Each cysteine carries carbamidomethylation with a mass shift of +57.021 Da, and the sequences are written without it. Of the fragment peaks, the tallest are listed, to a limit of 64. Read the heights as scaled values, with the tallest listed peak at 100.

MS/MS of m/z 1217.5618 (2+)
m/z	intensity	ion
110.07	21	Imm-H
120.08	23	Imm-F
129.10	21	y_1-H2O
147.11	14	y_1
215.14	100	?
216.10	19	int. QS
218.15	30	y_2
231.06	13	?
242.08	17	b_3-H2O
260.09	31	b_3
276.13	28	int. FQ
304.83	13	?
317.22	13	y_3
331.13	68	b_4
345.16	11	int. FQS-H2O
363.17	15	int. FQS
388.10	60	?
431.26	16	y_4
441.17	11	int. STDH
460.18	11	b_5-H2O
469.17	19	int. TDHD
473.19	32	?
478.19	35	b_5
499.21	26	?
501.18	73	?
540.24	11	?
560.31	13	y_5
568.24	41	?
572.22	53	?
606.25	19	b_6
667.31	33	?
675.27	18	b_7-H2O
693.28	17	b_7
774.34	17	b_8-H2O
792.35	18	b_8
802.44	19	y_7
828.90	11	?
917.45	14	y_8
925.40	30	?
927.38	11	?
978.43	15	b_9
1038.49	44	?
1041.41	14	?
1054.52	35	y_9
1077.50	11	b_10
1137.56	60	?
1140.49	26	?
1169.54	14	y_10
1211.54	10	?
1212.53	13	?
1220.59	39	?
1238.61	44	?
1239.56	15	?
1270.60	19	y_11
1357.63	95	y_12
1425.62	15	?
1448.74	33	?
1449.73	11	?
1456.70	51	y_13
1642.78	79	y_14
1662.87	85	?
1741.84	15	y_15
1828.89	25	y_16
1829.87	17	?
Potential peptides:
  DSGAFQSVWVSTDHDEIENVAK, 0.99
Mods: none | Elemental formula: C105H156N28O39 | Calculated monoisotopic mass: 2433.1084 Da | Precursor error: +0.2 ppm | Intensity explained: 49% | Cleavages seen: 18 of 21 | Protein match: N-acylneuraminate cytidylyltransferase (CMAS, Q8NFW8) | Precursor neutral mass: 2433.109 Da | Stretches of unproven order: D1-G3, E16-I17

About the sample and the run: Taxon: Homo sapiens. Sample details: material: liver tissue; method: LC-MS/MS, Q Exactive HF. Fragmented using HCD.